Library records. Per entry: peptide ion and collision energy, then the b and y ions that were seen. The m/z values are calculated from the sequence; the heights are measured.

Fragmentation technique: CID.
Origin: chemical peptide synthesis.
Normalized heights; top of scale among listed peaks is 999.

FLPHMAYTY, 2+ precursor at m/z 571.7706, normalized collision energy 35
[182.08,241] <y1>; [248.14,1] <b4 2+>; [261.16,270] <b2>; [283.13,375] <y2>; [313.66,1] <b5 2+>;
[349.18,2] <b6 2+>; [358.21,5] <b3>; [393.17,2] <y6 2+>; [430.71,14] <b7 2+>; [441.69,90] <y7 2+>;
[446.19,161] <y3>; [481.23,246] <b8 2+>; [495.27,52] <b4>; [498.24,15] <y8 2+>; [517.23,18] <y4>;
[626.31,60] <b5>; [648.27,34] <y5>; [697.35,291] <b6>; [785.33,10] <y6>; [860.41,598] <b7>;
[882.38,999] <y7>; [961.46,681] <b8>; [995.47,6] <y8>

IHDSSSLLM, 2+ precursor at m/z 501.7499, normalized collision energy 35
[150.06,148] <y1>; [227.11,19] <b4 2+>; [251.15,20] <b2>; [263.14,227] <y2>; [314.14,11] <b6 2+>;
[366.18,13] <b3>; [370.68,63] <b7 2+>; [376.23,22] <y3>; [427.22,645] <b8 2+>; [453.21,24] <b4>;
[463.26,37] <y4>; [540.24,38] <b5>; [550.29,7] <y5>; [627.27,36] <b6>; [637.32,5] <y6>;
[740.36,575] <b7>; [752.35,12] <y7>; [853.44,999] <b8>; [889.41,7] <y8>

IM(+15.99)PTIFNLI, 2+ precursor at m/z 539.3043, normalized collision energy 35
[245.19,229] <y2>; [261.13,210] <b2>; [358.18,69] <b3>; [359.23,111] <y3>; [459.23,999] <b4>;
[506.30,358] <y4>; [572.31,265] <b5>; [619.38,14] <y5>; [719.38,255] <b6>; [720.43,84] <y6>;
[817.48,43] <y7>; [833.42,607] <b7>; [946.51,237] <b8>; [964.52,66] <y8>

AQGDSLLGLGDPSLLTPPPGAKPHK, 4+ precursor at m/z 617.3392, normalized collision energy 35
[200.10,28] <b2>; [213.13,21] <y6 3+>; [245.48,20] <y7 3+>; [255.16,9] <y4 2+>; [257.12,8] <b3>;
[277.83,13] <y8 3+>; [284.17,11] <y2>; [310.18,1] <y9 3+>; [319.19,5] <y6 2+>; [367.72,21] <y7 2+>;
[372.15,116] <b4>; [381.22,33] <y3>; [381.56,33] <y11 3+>; [416.25,15] <y8 2+>; [419.26,15] <y12 3+>;
[448.27,22] <y13 3+>; [459.18,31] <b5>; [464.77,810] <y9 2+>; [480.62,895] <y14 3+>; [509.32,7] <y4>;
[515.30,973] <y10 2+>; [518.96,79] <y15 3+>; [537.97,147] <y16 3+>; [571.84,902] <y11 2+>; [572.27,902] <b6>;
[580.36,45] <y5>; [594.67,597] <y18 3+>; [628.38,89] <y12 2+>; [632.36,148] <y19 3+>; [671.90,40] <y13 2+>;
[685.35,223] <b7>; [720.42,709] <y14 2+>; [734.43,36] <y7>; [742.37,300] <b8>; [756.42,208] <y23 3+>;
[774.08,50] <b24 3+>; [777.94,190] <y15 2+>; [806.45,999] <y16 2+>; [831.48,37] <y8>; [855.46,214] <b9>;
[862.99,68] <y17 2+>; [891.50,395] <y18 2+>; [912.48,39] <b10>; [928.54,6] <y9>; [948.04,17] <y19 2+>;
[1004.58,16] <y20 2+>; [1027.51,284] <b11>; [1029.58,19] <y10>; [1043.56,5] <b22 2+>; [1048.10,2] <y21 2+>;
[1124.56,2] <b12>; [1142.67,2] <y11>; [1211.59,37] <b13>; [1324.67,101] <b14>; [1437.76,4] <b15>

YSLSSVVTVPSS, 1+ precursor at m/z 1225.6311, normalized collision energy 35
[364.19,2] <b3>; [389.20,3] <y4>; [451.22,15] <b4>; [490.25,5] <y5>; [538.25,17] <b5>;
[589.32,22] <y6>; [637.32,37] <b6>; [688.39,17] <y7>; [736.39,193] <b7>; [775.42,11] <y8>;
[837.44,112] <b8>; [862.45,4] <y9>; [936.50,999] <b9>; [975.54,4] <y10>; [1033.56,10] <b10>;
[1062.57,1] <y11>; [1120.59,80] <b11>

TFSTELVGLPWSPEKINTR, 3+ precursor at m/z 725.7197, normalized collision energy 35
[249.12,44] <b2>; [252.15,1] <y4 2+>; [276.17,1] <y2>; [316.20,25] <y5 2+>; [336.16,6] <b3>;
[380.72,2] <y6 2+>; [390.21,5] <y3>; [429.25,20] <y7 2+>; [437.20,4] <b4>; [472.76,28] <y8 2+>;
[503.29,6] <y4>; [566.25,34] <b5>; [614.33,143] <y10 2+>; [631.39,65] <y5>; [670.87,93] <y11 2+>;
[679.33,53] <b6>; [699.38,617] <y12 2+>; [748.91,270] <y13 2+>; [760.43,70] <y6>; [778.40,60] <b7>;
[805.46,272] <y14 2+>; [835.42,30] <b8>; [836.93,21] <b15 2+>; [857.48,16] <y7>; [869.98,119] <y15 2+>;
[893.47,18] <b16 2+>; [920.50,183] <y16 2+>; [944.52,7] <y8>; [948.50,43] <b9>; [950.50,14] <b17 2+>;
[964.02,999] <y17 2+>; [1001.02,9] <b18 2+>; [1045.56,6] <b10>; [1130.60,3] <y9>; [1227.65,7] <y10>;
[1231.64,5] <b11>; [1318.67,2] <b12>; [1397.75,1] <y12>; [1496.82,1] <y13>; [1609.91,1] <y14>

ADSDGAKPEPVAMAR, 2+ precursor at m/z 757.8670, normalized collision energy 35
[246.16,3] <y2>; [274.10,3] <b3>; [323.15,1] <b7 2+>; [377.20,7] <y3>; [387.20,1] <y7 2+>;
[389.13,9] <b4>; [435.73,12] <y8 2+>; [436.19,12] <b9 2+>; [446.15,16] <b5>; [448.23,17] <y4>;
[484.72,2] <b10 2+>; [499.78,125] <y9 2+>; [517.19,86] <b6>; [534.25,1] <b11 2+>; [535.29,4] <y10 2+>;
[547.30,3] <y5>; [563.81,211] <y11 2+>; [621.32,17] <y12 2+>; [644.35,135] <y6>; [645.28,46] <b7>;
[664.84,360] <y13 2+>; [670.81,5] <b14 2+>; [722.35,31] <y14 2+>; [742.34,7] <b8>; [773.40,19] <y7>;
[870.45,999] <y8>; [871.38,250] <b9>; [998.55,101] <y9>; [1067.50,12] <b11>; [1069.58,10] <y10>;
[1126.60,14] <y11>; [1138.54,12] <b12>; [1241.63,1] <y12>; [1269.58,4] <b13>; [1340.62,15] <b14>